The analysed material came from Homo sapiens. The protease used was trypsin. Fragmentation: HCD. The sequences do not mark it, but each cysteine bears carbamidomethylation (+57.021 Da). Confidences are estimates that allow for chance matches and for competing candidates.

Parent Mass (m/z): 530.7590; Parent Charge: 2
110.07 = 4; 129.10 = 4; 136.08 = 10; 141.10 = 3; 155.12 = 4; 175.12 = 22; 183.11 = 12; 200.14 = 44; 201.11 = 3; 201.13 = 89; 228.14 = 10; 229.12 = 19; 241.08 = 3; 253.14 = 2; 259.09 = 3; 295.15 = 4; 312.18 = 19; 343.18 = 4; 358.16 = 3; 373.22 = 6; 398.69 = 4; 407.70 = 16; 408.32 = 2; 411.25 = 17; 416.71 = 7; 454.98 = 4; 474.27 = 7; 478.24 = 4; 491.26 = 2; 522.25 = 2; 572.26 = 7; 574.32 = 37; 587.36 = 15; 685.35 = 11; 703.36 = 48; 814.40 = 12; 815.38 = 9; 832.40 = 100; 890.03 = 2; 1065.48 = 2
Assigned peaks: 110.07: H immonium; 136.08: Y immonium; 175.12: y1; 201.13: a2; 229.12: b2; 241.08: int(EE-H2O); 259.09: int(EE); 295.15: y2-NH3; 312.18: y2; 343.18: y5-H2O²⁺; 358.16: b3; 407.70: y6-H2O²⁺; 411.25: y3; 416.71: y6²⁺; 522.25: parent-NH3²⁺; 574.32: y4; 685.35: y5-H2O; 703.36: y5; 814.40: y6-H2O; 815.38: y6-NH3; 832.40: y6
Peptide candidates:
* N[Deamidated]IEEYVHR: 0.99
Modified residues: deamidation on N1; Calculated mass: 1059.4985 Da; Error: +4.6 ppm; Source protein: Probable ATP-dependent RNA helicase DDX43 (DDX43, Q9NXZ2); Position in protein: 567-574; Organism: Homo sapiens; Observed mass: 1059.503 Da